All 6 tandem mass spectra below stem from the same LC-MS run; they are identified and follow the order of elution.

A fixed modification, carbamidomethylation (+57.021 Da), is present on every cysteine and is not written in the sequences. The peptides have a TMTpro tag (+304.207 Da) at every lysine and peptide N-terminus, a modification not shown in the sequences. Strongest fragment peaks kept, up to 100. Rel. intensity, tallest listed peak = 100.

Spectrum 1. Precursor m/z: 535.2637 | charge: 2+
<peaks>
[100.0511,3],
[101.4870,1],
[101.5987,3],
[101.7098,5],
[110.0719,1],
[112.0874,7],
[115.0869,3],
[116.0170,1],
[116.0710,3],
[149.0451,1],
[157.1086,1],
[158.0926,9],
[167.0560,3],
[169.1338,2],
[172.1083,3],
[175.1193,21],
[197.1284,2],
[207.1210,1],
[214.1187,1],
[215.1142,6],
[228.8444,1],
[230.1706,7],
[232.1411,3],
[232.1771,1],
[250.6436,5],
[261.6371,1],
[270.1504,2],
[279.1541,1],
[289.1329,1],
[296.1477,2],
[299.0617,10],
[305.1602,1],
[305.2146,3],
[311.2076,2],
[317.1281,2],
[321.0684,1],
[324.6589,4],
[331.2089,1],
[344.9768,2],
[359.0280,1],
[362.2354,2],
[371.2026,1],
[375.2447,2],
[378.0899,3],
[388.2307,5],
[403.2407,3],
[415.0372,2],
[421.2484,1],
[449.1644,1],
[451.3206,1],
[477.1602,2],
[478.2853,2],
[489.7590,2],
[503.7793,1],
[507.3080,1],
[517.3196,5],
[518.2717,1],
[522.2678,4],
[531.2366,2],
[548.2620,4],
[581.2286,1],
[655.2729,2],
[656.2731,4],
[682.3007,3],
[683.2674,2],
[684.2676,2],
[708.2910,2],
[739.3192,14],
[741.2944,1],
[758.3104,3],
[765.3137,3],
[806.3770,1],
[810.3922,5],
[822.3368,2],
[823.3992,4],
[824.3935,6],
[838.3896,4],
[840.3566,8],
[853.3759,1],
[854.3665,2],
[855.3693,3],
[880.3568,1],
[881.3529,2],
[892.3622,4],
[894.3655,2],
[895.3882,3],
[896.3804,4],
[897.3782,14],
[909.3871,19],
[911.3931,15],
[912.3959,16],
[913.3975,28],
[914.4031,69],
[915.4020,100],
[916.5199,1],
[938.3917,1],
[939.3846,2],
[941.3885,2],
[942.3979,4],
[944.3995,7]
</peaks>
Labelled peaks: 175.1193 -> y1 | 232.1411 -> y2 | 331.2089 -> y3 | 388.2307 -> y4 | 548.2620 -> y5 | 708.2910 -> y6 | 362.2354 -> b1 | 522.2678 -> b2 | 682.3007 -> b3 | 739.3192 -> b4 | 838.3896 -> b5 | 157.1086 -> y1-H2O | 158.0926 -> y1-NH3 | 215.1142 -> y2-NH3 | 371.2026 -> y4-NH3 | 531.2366 -> y5-NH3 | 810.3922 -> a5 | 112.0874 -> imm R-NH3 | 305.2146 -> tag ion
Candidates, best first:
1. GCCGVGR (probable)

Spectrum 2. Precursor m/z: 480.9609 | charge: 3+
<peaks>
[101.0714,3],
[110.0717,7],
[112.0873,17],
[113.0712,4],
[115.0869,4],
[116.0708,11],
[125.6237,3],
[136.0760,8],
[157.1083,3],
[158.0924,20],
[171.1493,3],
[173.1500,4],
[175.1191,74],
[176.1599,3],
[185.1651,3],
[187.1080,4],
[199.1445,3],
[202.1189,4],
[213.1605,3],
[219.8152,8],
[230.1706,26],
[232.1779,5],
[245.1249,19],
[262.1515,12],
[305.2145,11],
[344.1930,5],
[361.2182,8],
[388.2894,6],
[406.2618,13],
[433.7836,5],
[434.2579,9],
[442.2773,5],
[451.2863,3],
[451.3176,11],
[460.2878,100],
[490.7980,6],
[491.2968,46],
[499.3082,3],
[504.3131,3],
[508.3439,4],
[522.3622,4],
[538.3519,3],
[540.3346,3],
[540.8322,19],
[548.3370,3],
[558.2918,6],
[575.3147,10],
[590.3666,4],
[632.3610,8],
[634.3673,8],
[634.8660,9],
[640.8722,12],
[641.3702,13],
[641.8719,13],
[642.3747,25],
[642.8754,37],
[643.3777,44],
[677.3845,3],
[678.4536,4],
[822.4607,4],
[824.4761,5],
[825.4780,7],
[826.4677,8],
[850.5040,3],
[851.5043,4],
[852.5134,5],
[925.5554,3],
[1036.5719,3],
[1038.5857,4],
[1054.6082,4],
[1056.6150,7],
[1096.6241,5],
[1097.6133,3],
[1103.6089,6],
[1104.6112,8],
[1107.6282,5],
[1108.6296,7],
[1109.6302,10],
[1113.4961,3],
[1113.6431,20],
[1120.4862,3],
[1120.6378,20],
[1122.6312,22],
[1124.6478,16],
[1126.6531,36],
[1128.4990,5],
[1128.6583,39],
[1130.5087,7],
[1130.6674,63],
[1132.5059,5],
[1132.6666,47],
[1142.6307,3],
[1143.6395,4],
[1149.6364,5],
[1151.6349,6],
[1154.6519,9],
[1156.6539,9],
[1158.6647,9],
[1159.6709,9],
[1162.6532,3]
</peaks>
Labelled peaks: 175.1191 -> y1 | 262.1515 -> y2 | 361.2182 -> y3 | 460.2878 -> y4 | 575.3147 -> y5 | 504.3131 -> y6++ | 434.2579 -> b1 | 433.7836 -> b2++ | 491.2968 -> b3++ | 540.8322 -> b4++ | 590.3666 -> b5++ | 157.1083 -> y1-H2O | 158.0924 -> y1-NH3 | 245.1249 -> y2-NH3 | 344.1930 -> y3-NH3 | 442.2773 -> y4-H2O | 558.2918 -> y5-NH3 | 406.2618 -> a1 | 112.0873 -> imm R-NH3 | 305.2145 -> tag ion
Candidates, best first:
1. EKDVVSR (secure)

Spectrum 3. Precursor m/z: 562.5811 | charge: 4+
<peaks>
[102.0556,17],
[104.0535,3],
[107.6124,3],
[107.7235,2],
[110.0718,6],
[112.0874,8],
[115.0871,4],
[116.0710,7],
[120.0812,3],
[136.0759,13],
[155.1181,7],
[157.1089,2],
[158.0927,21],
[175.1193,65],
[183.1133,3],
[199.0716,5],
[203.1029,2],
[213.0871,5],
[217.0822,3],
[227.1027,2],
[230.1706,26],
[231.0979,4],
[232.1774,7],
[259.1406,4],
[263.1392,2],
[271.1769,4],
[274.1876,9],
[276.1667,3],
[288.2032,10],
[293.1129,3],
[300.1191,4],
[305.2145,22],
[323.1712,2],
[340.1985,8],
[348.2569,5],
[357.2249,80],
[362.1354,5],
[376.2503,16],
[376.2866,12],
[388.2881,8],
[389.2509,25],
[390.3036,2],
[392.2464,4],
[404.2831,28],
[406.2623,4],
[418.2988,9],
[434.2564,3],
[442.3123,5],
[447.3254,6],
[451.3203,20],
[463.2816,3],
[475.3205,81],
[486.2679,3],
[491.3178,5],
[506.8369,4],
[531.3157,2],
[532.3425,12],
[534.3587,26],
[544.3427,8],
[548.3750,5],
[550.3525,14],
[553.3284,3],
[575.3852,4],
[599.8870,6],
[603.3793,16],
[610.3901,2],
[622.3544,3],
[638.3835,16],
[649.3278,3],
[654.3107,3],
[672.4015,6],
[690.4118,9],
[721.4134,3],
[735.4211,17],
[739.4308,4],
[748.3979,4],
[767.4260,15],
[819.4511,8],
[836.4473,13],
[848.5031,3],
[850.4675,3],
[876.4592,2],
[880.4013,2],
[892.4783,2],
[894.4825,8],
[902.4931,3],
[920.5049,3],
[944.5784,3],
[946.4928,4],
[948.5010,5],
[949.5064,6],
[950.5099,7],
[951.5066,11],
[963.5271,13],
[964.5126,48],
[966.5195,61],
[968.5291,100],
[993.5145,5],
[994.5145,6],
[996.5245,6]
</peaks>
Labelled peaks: 451.3203 -> y1 | 442.3123 -> y2++ | 506.8369 -> y3++ | 550.3525 -> y4++ | 599.8870 -> y5++ | 418.2988 -> b1 | 475.3205 -> b2 | 532.3425 -> b3 | 603.3793 -> b4 | 690.4118 -> b5 | 819.4511 -> b6 | 920.5049 -> b7 | 672.4015 -> b5-H2O | 902.4931 -> b7-H2O | 390.3036 -> a1 | 447.3254 -> a2 | 575.3852 -> a4 | 102.0556 -> imm E | 305.2145 -> tag ion
Candidates, best first:
1. IGGASETEVSEKK (secure)

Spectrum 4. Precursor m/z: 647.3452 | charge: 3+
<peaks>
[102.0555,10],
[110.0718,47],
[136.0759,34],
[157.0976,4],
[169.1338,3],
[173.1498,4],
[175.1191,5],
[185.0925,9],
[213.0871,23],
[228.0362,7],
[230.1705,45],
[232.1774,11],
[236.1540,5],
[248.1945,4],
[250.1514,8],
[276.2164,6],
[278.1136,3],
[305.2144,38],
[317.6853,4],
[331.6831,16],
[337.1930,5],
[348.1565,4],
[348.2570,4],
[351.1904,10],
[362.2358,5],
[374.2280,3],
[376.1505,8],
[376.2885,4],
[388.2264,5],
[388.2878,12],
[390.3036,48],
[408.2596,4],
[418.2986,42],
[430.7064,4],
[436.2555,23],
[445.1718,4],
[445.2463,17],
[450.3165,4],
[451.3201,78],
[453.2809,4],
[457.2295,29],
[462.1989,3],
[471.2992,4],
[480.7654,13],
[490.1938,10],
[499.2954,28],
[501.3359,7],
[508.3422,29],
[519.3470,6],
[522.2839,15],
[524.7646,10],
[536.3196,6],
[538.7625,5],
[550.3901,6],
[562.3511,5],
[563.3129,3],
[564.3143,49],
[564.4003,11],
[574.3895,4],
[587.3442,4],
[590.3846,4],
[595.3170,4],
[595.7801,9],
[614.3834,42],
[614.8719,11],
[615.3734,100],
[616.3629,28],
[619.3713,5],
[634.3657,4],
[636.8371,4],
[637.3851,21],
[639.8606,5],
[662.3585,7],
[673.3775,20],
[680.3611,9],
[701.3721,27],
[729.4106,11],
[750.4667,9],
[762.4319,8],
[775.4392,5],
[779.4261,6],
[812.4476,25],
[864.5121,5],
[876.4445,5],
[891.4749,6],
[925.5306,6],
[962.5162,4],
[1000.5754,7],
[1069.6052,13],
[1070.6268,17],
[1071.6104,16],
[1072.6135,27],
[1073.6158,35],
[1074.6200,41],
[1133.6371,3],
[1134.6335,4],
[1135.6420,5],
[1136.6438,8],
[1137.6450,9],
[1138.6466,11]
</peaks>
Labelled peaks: 451.3201 -> y1 | 508.3422 -> y2 | 637.3851 -> y3 | 750.4667 -> y4 | 864.5121 -> y5 | 436.2555 -> b1 | 564.3143 -> b2 | 701.3721 -> b3 | 351.1904 -> b3++ | 457.2295 -> b5++ | 538.7625 -> b6++ | 595.7801 -> b7++ | 619.3713 -> y3-H2O | 408.2596 -> a1 | 536.3196 -> a2 | 673.3775 -> a3 | 376.1505 -> int. PDY | 490.1938 -> int. PDYN | 102.0555 -> imm E | 110.0718 -> imm H | 136.0759 -> imm Y | 305.2144 -> tag ion
Candidates, best first:
1. MQHPDYNLEGK (secure)
Probable co-eluting peptide: LTAGDEASPSGTVK (3+), giving 519.3470 -> b2 | 550.3901 -> y2 | 590.3846 -> b3 | 762.4319 -> b5 | 891.4749 -> b6 | 962.5162 -> b7

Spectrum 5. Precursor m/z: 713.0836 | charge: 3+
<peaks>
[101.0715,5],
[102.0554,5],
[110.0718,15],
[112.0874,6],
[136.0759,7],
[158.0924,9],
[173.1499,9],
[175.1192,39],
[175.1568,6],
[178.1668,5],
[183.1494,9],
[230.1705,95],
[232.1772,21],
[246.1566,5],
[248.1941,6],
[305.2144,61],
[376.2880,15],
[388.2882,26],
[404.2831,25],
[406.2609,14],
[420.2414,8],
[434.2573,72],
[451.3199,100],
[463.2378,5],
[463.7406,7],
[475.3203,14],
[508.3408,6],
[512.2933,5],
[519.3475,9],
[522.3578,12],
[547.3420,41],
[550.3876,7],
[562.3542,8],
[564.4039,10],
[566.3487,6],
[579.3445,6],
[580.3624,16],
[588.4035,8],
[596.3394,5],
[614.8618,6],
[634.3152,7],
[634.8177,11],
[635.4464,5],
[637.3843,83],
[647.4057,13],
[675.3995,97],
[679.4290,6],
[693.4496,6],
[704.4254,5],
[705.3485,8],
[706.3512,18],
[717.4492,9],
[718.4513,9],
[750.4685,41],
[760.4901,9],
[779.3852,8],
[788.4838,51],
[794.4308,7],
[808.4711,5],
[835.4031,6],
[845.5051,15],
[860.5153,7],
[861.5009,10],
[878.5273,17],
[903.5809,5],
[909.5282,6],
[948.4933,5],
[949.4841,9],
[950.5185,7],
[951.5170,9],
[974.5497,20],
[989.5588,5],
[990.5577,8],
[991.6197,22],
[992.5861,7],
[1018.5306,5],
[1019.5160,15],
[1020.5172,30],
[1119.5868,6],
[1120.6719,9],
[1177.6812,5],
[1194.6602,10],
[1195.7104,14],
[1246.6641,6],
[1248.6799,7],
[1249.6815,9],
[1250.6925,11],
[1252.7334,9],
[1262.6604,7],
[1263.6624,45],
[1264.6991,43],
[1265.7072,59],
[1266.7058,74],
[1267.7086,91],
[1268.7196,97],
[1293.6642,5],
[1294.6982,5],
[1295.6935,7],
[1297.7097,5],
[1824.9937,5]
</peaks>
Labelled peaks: 451.3199 -> y1 | 550.3876 -> y2 | 679.4290 -> y3 | 808.4711 -> y4 | 909.5282 -> y5 | 420.2414 -> b1 | 579.3445 -> b5++ | 614.8618 -> b6++ | 794.4308 -> b9++ | 102.0554 -> imm E | 305.2144 -> tag ion
Candidates, best first:
1. DKFSAATEEVK (probable)

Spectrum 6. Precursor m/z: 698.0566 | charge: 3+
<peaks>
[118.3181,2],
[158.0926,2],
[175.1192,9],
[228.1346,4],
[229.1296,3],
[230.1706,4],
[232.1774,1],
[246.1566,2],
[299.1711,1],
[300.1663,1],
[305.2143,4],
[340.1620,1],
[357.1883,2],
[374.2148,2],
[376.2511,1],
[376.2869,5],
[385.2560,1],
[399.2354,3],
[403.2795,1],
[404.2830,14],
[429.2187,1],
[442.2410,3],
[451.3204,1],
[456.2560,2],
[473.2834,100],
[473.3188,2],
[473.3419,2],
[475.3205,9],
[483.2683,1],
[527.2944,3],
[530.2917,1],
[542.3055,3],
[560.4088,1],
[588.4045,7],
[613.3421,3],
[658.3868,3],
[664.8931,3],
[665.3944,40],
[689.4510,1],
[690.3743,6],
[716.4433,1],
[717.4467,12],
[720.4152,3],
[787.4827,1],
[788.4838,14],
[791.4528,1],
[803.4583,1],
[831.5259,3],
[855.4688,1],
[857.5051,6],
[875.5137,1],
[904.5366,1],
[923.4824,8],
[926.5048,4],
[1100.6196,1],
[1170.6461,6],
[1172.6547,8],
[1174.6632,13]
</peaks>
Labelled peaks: 175.1192 -> y1 | 385.2560 -> y3 | 720.4152 -> y6 | 791.4528 -> y7 | 904.5366 -> y8 | 376.2511 -> b1 | 690.3743 -> b4 | 803.4583 -> b5 | 158.0926 -> y1-NH3 | 305.2143 -> tag ion
Candidates, best first:
1. AAQDIANAELAPTHPIR (probable)

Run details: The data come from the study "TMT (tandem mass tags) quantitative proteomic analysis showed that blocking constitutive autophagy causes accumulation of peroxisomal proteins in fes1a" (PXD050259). Source species: Arabidopsis thaliana. Sample details: material: seedlings; medium: MS solid medium. The proteins had been digested by trypsin. Instrument and fragmentation method: Q Exactive HF, HCD.